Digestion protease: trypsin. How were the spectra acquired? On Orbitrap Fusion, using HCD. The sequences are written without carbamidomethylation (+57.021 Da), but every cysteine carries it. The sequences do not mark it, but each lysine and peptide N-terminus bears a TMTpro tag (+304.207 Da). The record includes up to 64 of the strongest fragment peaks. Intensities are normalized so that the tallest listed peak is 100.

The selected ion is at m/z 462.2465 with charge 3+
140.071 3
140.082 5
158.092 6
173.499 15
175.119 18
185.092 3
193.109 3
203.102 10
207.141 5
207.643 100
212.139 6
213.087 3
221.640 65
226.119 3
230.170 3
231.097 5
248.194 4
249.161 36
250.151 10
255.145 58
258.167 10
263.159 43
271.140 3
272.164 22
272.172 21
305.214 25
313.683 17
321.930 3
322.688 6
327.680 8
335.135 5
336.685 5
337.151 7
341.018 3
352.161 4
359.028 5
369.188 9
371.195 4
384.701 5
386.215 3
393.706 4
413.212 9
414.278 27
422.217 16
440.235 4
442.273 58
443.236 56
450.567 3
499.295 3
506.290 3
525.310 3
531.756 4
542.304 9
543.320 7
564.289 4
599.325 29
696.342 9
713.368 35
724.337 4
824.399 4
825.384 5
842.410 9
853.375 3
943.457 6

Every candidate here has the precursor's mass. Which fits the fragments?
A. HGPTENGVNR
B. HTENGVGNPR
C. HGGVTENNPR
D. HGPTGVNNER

Choice B, HTENGVGNPR.

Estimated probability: 0.99
Assigned peaks:
- y1-NH3, 158.092
- y1, 175.119
- TE-CO internal, 203.102
- TE-H2O internal, 213.087
- b1++, 221.640
- TE internal, 231.097
- y2-NH3, 255.145
- b2-H2O++, 263.159
- NGV internal, 271.140
- b2++, 272.164
- y2, 272.172
- whole tag, 305.214
- b3-H2O++, 327.680
- b3++, 336.685
- y3-NH3, 369.188
- b4-H2O++, 384.701
- y3, 386.215
- b4++, 393.706
- b5-H2O++, 413.212
- a1, 414.278
- b5++, 422.217
- b1, 442.273
- y4, 443.236
- b2-H2O, 525.310
- y5, 542.304
- b2, 543.320
- y6, 599.325
- y7-NH3, 696.342
- y7, 713.368
- y8-H2O, 824.399
- y8-NH3, 825.384
- y8, 842.410
- y9, 943.457